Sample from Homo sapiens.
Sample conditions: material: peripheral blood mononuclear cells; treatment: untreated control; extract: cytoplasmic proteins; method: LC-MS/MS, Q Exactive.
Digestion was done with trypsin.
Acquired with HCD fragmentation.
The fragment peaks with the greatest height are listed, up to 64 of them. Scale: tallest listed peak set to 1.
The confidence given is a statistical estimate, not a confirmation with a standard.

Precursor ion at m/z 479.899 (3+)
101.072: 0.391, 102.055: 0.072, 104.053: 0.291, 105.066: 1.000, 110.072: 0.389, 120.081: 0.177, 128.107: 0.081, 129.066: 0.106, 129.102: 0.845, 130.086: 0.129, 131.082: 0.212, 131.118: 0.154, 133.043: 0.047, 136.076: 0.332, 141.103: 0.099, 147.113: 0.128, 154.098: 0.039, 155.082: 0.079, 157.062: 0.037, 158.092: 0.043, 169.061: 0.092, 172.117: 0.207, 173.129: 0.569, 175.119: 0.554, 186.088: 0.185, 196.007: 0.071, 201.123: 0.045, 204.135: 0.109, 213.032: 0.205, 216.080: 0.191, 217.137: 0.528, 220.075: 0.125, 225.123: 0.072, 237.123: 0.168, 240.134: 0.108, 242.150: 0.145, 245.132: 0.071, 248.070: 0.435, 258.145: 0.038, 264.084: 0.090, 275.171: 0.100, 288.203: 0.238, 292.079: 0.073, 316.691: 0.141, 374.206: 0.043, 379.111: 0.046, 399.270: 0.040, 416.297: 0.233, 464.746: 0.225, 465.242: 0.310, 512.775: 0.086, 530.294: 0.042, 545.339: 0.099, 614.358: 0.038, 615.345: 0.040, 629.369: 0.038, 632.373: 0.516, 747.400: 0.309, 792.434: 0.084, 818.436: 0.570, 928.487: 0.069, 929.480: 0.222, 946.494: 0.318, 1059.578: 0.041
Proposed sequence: SC[Carbamidomethyl]MLQADSEKLR [firm]
Elemental formula: C57H100N18O21S2
Bonds covered: 10 of 11
Measured neutral mass: 1436.675 Da
Fragment annotation: y7 at 818.44 | y1 at 175.12 | y5 at 632.37 | b2 at 248.07 | imm. Q at 101.07 | y8 at 946.49 | y8-17(2+) at 465.24 | y6 at 747.40 | imm. M at 104.05 | y2 at 288.20 | y3 at 416.30 | y8-18(2+) at 464.75 | y5(2+) at 316.69 | a2 at 220.08 | y4 at 545.34 | imm. E at 102.06 | y8-18 at 928.49 | imm. C(cam) at 133.04 | b3 at 379.11 | y1-17 at 158.09 | y6(2+) at 374.21 | y9(2+) at 530.29 | y9 at 1059.58 | y3-17 at 399.27 | y5-17 at 615.35 | y5-18 at 614.36